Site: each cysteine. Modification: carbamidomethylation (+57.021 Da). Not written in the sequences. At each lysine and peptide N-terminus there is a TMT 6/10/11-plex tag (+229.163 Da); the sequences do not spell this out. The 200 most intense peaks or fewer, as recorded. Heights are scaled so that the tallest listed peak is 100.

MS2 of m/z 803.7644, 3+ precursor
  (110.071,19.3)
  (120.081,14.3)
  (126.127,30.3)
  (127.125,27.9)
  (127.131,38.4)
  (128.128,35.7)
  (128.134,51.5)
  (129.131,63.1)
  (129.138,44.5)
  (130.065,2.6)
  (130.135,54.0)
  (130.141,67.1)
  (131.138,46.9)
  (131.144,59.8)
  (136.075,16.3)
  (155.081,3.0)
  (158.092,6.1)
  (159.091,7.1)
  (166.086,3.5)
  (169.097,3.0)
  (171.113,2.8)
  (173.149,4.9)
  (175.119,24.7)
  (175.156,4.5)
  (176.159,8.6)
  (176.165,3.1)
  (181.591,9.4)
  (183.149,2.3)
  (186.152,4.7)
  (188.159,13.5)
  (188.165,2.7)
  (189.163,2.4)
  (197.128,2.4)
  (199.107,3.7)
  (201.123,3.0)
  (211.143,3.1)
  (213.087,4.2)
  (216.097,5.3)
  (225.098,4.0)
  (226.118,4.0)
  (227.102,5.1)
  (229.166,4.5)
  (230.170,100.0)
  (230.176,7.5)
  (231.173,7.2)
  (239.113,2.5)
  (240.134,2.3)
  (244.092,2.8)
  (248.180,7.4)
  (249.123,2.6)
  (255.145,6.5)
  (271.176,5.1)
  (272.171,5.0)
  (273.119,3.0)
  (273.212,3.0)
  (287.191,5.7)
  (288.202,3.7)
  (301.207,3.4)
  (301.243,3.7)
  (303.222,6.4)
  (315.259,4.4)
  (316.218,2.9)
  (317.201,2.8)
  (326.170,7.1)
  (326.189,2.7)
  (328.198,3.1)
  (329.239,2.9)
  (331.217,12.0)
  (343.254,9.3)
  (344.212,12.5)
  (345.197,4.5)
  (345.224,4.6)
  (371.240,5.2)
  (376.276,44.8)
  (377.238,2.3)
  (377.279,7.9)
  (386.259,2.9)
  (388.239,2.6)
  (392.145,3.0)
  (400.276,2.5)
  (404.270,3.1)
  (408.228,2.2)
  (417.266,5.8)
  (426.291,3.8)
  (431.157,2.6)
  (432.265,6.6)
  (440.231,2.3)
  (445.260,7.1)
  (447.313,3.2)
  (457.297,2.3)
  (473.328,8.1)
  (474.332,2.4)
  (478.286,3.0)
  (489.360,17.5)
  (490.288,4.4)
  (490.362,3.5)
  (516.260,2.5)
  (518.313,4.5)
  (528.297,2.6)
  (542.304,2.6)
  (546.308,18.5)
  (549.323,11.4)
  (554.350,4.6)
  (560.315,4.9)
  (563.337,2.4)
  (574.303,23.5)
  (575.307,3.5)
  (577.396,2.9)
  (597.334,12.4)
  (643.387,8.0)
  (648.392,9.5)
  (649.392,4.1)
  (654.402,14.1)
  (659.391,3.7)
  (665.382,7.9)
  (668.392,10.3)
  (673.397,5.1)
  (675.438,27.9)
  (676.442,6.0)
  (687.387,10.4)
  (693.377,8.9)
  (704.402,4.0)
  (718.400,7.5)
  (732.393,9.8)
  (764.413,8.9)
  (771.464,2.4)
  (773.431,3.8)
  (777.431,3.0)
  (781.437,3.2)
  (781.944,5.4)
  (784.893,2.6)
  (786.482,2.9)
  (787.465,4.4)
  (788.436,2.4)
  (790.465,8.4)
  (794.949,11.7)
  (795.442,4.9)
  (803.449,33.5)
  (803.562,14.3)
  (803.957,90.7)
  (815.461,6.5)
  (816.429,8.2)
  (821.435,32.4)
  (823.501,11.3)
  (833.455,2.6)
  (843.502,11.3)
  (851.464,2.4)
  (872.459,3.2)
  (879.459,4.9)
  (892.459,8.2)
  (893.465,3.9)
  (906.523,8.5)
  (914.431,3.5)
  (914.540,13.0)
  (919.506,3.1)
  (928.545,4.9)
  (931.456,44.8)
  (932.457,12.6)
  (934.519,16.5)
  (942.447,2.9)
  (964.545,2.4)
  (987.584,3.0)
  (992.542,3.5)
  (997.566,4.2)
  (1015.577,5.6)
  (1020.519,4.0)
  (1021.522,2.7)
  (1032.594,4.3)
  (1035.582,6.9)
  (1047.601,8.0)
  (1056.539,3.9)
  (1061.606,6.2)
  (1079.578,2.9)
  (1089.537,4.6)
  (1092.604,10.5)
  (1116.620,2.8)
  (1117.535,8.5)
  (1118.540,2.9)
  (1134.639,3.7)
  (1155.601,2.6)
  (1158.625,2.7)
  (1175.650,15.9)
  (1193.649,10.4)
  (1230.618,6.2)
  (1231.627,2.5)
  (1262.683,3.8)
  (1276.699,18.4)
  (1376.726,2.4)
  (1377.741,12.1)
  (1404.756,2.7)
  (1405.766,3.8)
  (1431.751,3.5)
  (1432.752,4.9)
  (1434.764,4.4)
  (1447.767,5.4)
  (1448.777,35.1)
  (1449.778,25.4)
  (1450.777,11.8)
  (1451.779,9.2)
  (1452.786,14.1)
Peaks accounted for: imm(H) (110.071), imm(F) (120.081), reporter (126.127), reporter (127.125), reporter (127.131), reporter (128.128), reporter (128.134), reporter (129.131), reporter (129.138), reporter (130.135), reporter (130.141), reporter (131.138), reporter (131.144), y1-NH3 (158.092), y1 (175.119), whole tag (230.170), whole tag M+1 (231.173), y2-NH3 (255.145), y2 (272.171), a1 (315.259), b1 (343.254), y3 (371.240), b2-CH4SO (426.291), b2 (490.288), b3-CH4SO (554.350), y5 (597.334), b4-CH4SO (668.392), b4 (732.393), b12-H2O^2+ (784.893), b5-CH4SO (815.461), y7 (823.501), a5 (851.464), b5 (879.459), b6-CH4SO (928.545), a6 (964.545), b6 (992.542), b7-CH4SO (1015.577), y9 (1035.582), b7 (1079.578), y10 (1092.604), y11-H2O (1175.650), y11 (1193.649)
Plausible peptides:
1. LM(+15.99)QNFLSHTGPDLIPEVPR (confidence 99%)
Chemical formula: C105[13C]4H174N27[15N]O31S; Calculated mass: 2408.2725 Da; Residues whose order the peaks leave open: Q3-N4, P11-D12, P15-E16
Probable second peptide in the scan: TTNFAGILSQGLR [z=2] - y2 (288.202), y3 (345.224), b2 (432.265), b3 (546.308), y5 (560.315), y6 (673.397), b4 (693.377), b5 (764.413), y7 (786.482), b6 (821.435), y8 (843.502), y9 (914.540), b7 (934.519), b8 (1047.601), y10 (1061.606), b9 (1134.639), y12 (1276.699)

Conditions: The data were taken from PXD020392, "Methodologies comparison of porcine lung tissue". Organism of origin: Sus scrofa domesticus. Sample details: material: lung tissue; tmt mix: control and hydrogen sulfide inhalation lung samples; fraction: fraction 4. Protein cleavage by trypsin. Measured on Orbitrap Fusion Lumos (HCD).